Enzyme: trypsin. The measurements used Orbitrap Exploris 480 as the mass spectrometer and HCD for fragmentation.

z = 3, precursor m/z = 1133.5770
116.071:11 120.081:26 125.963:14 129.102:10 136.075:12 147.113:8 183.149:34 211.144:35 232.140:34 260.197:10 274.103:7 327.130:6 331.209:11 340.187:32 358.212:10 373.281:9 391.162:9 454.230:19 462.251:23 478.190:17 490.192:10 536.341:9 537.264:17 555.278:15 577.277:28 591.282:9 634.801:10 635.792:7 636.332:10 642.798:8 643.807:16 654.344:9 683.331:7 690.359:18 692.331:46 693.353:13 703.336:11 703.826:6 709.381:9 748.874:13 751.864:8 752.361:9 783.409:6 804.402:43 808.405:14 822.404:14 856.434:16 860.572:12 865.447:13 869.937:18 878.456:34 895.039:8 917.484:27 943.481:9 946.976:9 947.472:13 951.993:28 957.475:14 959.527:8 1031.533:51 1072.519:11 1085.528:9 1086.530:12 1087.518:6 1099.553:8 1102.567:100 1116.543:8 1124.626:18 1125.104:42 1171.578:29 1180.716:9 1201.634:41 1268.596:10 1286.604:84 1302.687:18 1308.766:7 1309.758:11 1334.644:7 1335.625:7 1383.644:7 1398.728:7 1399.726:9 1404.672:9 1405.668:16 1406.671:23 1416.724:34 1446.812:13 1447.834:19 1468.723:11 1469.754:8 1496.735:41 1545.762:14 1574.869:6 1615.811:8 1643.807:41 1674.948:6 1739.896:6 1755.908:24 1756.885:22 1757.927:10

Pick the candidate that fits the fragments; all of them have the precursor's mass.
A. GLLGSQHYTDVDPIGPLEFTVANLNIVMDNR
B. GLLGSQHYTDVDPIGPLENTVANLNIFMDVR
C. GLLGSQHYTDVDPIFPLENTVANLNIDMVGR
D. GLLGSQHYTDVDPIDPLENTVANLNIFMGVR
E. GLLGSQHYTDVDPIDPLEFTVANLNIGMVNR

Selected: C, GLLGSQHYTDVDPIFPLENTVANLNIDMVGR.

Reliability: very high
Assignments: {"232.140": "y2", "331.209": "y3", "462.251": "y4", "577.277": "y5", "690.359": "y6", "804.402": "y7", "917.484": "y8", "1031.533": "y9", "1102.567": "y10", "1201.634": "y11", "1302.687": "y12", "1416.724": "y13", "1545.762": "y14", "1755.908": "y16", "878.456": "y16++", "951.993": "y17++", "856.434": "b8", "957.475": "b9", "1072.519": "b10", "1171.578": "b11", "1286.604": "b12", "643.807": "b12++", "1383.644": "b13", "692.331": "b13++", "1496.735": "b14", "748.874": "b14++", "1643.807": "b15", "822.404": "b15++", "1099.553": "b20++", "1085.528": "y10-NH3", "1398.728": "y13-H2O", "869.937": "y16-NH3++", "943.481": "y17-NH3++", "1268.596": "b12-H2O", "634.801": "b12-H2O++", "683.331": "b13-H2O++", "1615.811": "a15", "183.149": "int(PI-CO)", "211.144": "int(PI)", "340.187": "int(PLE)", "358.212": "int(PIF)", "454.230": "int(PLEN)", "555.278": "int(PLENT)", "654.344": "int(PLENTV)", "120.081": "F immonium", "136.075": "Y immonium", "1086.530": "y10-NH3 isotope", "1399.726": "y13-H2O isotope"}